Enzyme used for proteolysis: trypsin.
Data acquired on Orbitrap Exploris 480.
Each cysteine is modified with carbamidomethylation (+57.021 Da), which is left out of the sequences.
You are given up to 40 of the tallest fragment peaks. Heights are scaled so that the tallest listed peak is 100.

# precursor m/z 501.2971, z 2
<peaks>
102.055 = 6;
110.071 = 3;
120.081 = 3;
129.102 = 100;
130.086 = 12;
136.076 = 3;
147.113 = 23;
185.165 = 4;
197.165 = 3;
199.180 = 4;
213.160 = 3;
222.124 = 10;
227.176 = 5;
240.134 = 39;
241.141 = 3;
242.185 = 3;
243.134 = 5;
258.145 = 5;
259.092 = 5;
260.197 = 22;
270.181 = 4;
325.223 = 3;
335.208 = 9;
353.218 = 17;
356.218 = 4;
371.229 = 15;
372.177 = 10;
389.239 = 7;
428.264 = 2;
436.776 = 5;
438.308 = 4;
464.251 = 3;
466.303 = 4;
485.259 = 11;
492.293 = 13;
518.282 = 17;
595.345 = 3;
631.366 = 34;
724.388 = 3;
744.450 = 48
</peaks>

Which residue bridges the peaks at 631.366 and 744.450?
The gap comes to 113.084. The residue that fits is leucine or isoleucine (L/I), residue mass 113.084.

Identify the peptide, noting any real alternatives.
#1 EKLLEELK (confidence 99%)

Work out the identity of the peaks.
y(1)-H2O	129.102
y(6)	744.450
b(2)-H2O	240.134
y(5)	631.366
y(1)	147.113
y(2)	260.197
y(4)	518.282
b(3)-H2O	353.218
b(3)	371.229
precursor-H2O++	492.293
y(1)-NH3	130.086
int. LLEE	485.259
int. LEE	372.177
y(3)	389.239
a(1)	102.055
y(7)++	436.776
int. LE	243.134
int. LL	227.176
int. EE	259.092
b(2)	258.145
b(4)-H2O	466.303
int. LLE	356.218
int. LL-CO	199.180
y(2)-H2O	242.185
b(6)-H2O	724.388
b(5)-H2O	595.345
y(7)-NH3++	428.264

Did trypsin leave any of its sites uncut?
The missed-cleavage count is 1, with no cut after K2.

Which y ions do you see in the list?
y1, y2, y3, y4, y5, y6 and y7.

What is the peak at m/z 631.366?
m/z 631.366 represents y(5), namely the last 5 residues (LEELK), charge 1+.

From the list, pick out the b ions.
b2 and b3.